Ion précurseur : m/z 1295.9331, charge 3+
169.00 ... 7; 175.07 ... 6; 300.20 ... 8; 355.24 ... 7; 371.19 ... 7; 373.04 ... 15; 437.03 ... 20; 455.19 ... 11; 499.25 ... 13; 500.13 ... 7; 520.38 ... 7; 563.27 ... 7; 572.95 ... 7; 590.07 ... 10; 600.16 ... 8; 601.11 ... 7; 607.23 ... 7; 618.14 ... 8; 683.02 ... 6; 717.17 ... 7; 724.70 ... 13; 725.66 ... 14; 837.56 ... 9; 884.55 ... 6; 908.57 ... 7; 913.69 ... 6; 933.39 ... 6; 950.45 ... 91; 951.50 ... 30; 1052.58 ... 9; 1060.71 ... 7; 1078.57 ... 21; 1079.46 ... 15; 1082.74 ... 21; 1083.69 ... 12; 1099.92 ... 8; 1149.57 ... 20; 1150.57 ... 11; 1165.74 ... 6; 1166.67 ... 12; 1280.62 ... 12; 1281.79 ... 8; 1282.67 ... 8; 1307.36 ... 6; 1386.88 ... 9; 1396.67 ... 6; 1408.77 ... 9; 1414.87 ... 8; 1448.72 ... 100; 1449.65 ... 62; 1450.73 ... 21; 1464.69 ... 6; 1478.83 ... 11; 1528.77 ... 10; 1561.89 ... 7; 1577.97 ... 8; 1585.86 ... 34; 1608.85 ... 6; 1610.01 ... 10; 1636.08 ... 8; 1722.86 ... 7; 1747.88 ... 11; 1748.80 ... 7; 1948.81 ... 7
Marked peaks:
* 175.07 = y1
* 520.38 = y4
* 607.23 = y5
* 950.45 = y8
* 1078.57 = y9
* 1149.57 = y10
* 1280.62 = y11
* 1448.72 = y13
* 1561.89 = y14
* 1747.88 = y16
* 1099.92 = y20^2+
* 1307.36 = y25^2+
* 1478.83 = y28^2+
* 455.19 = b4
* 618.14 = b5
* 717.17 = b6
* 913.69 = b17^2+
* 933.39 = y8-NH3
* 437.03 = b4-H2O
* 600.16 = b5-H2O
* 951.50 = y8 M+1
* 1079.46 = y9 M+1
* 1150.57 = y10 M+1
* 1281.79 = y11 M+1
* 1449.65 = y13 M+1
* 1748.80 = y16 M+1
Candidates:
  DTC[+47.9847]SYVNVEDVSGAISHLSLGEIPAMAQPFVSSEER [0.35]
Neutral mass: 3884.777 Da

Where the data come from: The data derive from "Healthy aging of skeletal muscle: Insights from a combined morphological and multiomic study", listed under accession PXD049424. The sample was taken from Homo sapiens. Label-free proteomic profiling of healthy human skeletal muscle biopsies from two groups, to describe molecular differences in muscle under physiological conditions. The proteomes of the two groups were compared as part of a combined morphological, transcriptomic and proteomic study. Proteins were digested with trypsin. MS instrument: Orbitrap Fusion Lumos | fragmentation: HCD. The fragment scans are low resolution (about ±0.5 m/z).